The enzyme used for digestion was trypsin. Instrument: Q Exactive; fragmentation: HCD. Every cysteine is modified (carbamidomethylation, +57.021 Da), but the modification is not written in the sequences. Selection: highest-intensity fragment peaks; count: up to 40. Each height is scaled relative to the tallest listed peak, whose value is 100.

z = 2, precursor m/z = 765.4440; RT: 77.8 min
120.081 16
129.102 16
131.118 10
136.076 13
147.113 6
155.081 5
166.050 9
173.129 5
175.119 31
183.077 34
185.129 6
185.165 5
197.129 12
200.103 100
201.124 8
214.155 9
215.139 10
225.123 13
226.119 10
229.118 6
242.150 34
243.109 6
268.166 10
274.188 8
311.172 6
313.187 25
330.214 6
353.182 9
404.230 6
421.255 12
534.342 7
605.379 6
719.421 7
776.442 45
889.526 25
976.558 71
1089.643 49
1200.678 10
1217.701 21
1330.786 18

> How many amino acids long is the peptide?
Peptide length = 14 residues.

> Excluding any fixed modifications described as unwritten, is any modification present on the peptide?
Nope.

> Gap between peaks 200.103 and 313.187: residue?
The residue matching the gap of 113.084 is leucine or isoleucine (L/I), residue mass 113.084.

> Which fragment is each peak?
{"200.10": "b2", "976.56": "y9", "1089.64": "y10", "776.44": "y7", "242.15": "internal QL", "183.08": "b2-NH3", "175.12": "y1", "313.19": "b3", "889.53": "y8", "1217.70": "y11", "1330.79": "y12", "120.08": "F immonium", "421.26": "y3", "1200.68": "y11-NH3", "214.16": "internal QL-CO", "201.12": "internal LS", "274.19": "y2", "719.42": "y6", "534.34": "y4", "404.23": "y3-NH3", "605.38": "y5", "243.11": "internal GNA", "185.13": "internal AL", "173.13": "internal LS-CO"}

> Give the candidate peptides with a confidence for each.
AQLQLSLGNALFVR (confidence 99%)